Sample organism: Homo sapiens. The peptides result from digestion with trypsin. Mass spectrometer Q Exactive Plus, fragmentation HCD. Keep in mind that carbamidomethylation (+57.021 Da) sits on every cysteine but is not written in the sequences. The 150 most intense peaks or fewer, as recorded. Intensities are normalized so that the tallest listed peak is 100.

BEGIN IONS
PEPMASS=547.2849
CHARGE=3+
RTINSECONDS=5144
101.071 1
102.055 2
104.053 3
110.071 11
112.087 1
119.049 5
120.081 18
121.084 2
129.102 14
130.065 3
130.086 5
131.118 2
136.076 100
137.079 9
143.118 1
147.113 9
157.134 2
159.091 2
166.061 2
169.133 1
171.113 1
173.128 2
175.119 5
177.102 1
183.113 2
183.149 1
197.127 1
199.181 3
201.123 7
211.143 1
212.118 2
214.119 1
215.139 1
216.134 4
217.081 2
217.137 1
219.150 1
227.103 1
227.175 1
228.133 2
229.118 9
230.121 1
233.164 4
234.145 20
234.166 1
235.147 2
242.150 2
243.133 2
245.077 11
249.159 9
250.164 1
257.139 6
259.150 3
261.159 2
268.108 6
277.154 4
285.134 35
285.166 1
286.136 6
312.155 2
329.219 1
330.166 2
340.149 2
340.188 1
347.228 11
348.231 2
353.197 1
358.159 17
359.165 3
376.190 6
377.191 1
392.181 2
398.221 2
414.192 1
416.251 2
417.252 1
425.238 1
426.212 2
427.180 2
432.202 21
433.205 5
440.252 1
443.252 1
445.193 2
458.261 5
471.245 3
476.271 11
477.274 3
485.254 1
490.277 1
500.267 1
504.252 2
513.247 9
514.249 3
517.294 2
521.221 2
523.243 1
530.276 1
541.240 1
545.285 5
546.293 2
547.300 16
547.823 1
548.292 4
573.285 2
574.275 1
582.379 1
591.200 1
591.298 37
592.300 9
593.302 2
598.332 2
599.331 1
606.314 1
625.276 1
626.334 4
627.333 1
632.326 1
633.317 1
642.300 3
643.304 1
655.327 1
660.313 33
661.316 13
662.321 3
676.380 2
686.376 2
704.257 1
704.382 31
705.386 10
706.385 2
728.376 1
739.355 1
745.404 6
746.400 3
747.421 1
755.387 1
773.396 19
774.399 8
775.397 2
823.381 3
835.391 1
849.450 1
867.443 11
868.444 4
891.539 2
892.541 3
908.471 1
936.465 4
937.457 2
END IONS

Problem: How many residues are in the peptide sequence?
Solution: It has 13 residues.

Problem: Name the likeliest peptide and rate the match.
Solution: FHFIDIYLDELSK
Certainty: 0.99

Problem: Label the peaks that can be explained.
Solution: 136.076 (imm Y); 591.298 (y5); 285.134 (b2); 660.313 (b5); 704.382 (y6); 432.202 (b3); 234.145 (y2); 773.396 (b6); 120.081 (imm F); 358.159 (internal LDE); 129.102 (y1-H2O); 661.316 (b5 isotope); 110.071 (imm H); 476.271 (y4); 347.228 (y3); 867.443 (y7); 245.077 (internal DE); 705.386 (y6 isotope); 147.113 (y1); 513.247 (internal HFID); 249.159 (internal IY-CO); 229.118 (internal ID); 592.300 (y5 isotope); 137.079 (imm Y isotope); 774.399 (b6 isotope); 201.123 (internal LS); 286.136 (b2 isotope); 745.404 (a6); 257.139 (a2); 130.086 (y1-NH3); 433.205 (b3 isotope); 458.261 (y4-H2O); 545.285 (b4); 868.444 (y7 isotope); 233.164 (internal FI-CO); 216.134 (y2-H2O); 277.154 (internal IY); 936.465 (b7); 642.300 (b5-H2O); 662.321 (b5 2nd isotope); 514.249 (internal HFID isotope); 359.165 (internal LDE isotope); 471.245 (internal LDEL); 477.274 (y4 isotope); 593.302 (y5 2nd isotope); 392.181 (internal DIY); 183.113 (internal LS-H2O); 398.221 (internal HFI); 102.055 (imm E); 445.193 (internal DELS); 261.159 (internal FI); 706.385 (y6 2nd isotope); 546.293 (b4 isotope); 235.147 (y2 isotope); 217.081 (internal DE-CO); 312.155 (internal ELS-H2O); 521.221 (internal YLDE); 517.294 (a4); 573.285 (y5-H2O); 775.397 (b6 2nd isotope); 340.149 (internal LDE-H2O); 686.376 (y6-H2O); 121.084 (imm F isotope); 173.128 (internal LS-CO); 330.166 (internal ELS); 348.231 (y3 isotope); 243.133 (internal EL); 643.304 (b5-H2O isotope); 574.275 (y5-NH3); 230.121 (internal ID isotope); 908.471 (a7); 234.166 (internal FI-CO isotope); 217.137 (y2-H2O isotope); 329.219 (y3-H2O); 215.139 (internal EL-CO); 250.164 (internal IY-CO isotope); 755.387 (b6-H2O); 414.192 (b3-H2O)

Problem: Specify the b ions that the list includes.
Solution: b2, b3, b4, b5, b6 and b7.

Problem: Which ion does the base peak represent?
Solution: mz=136.076; ion=imm Y; description=the immonium ion of tyrosine